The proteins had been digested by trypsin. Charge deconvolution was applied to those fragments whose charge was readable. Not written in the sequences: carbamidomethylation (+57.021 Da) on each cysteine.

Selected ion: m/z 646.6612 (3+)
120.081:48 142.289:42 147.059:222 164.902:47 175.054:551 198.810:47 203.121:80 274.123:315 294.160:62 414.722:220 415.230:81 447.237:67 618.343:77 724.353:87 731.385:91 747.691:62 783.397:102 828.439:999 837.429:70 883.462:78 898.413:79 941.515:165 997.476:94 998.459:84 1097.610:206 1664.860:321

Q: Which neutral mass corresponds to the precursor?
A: 1936.962 Da, the result of (m/z minus 1.00728) times 3.

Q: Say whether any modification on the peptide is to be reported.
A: Affirmative: carbamylation on the N-terminus.

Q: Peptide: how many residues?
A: It contains 17 residues.

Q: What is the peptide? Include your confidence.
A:
#1 (carb)-MVVAMEHGVIPGNLHYK (0.90)

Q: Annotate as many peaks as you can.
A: 447.237 -> y3; 731.385 -> y6; 828.439 -> y7; 414.722 -> y7++; 941.515 -> y8; 1097.610 -> y10; 783.397 -> y14++; 1664.860 -> y15; 175.054 -> b1; 274.123 -> b2; 147.059 -> a1